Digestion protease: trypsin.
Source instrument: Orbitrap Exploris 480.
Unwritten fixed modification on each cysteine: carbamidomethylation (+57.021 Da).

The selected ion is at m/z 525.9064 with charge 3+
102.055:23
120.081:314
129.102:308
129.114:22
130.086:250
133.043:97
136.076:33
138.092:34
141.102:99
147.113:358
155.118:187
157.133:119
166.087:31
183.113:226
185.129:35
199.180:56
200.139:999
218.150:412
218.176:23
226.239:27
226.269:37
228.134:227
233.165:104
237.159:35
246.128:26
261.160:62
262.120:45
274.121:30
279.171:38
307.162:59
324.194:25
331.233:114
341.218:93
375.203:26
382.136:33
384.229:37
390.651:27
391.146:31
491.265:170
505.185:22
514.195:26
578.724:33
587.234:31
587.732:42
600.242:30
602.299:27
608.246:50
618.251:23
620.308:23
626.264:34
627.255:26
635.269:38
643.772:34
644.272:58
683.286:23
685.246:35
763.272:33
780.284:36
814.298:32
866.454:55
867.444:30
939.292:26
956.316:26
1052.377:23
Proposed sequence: NLLFNDNTECLAK + an aluminium ion in place of three protons (+23.958 Da) (site open)
Confidence: 0.90
Marked peaks:
- Imm-E, 102.055
- Imm-F, 120.081
- y1-H2O, 129.102
- y1-NH3, 130.086
- Imm-C(cam), 133.043
- y1, 147.113
- int LA-CO, 157.133
- int LA, 185.129
- a2, 200.139
- y2, 218.150
- b2, 228.134
- int LF-CO, 233.165
- int CL-CO, 246.128
- int LF, 261.160
- int FN, 262.120
- int CL, 274.121
- b3-NH3, 324.194
- y3, 331.233
- b3, 341.218
- int LFN, 375.203
- y4, 491.265
- y5-H2O, 602.299
- y10++, 618.251
- y5, 620.308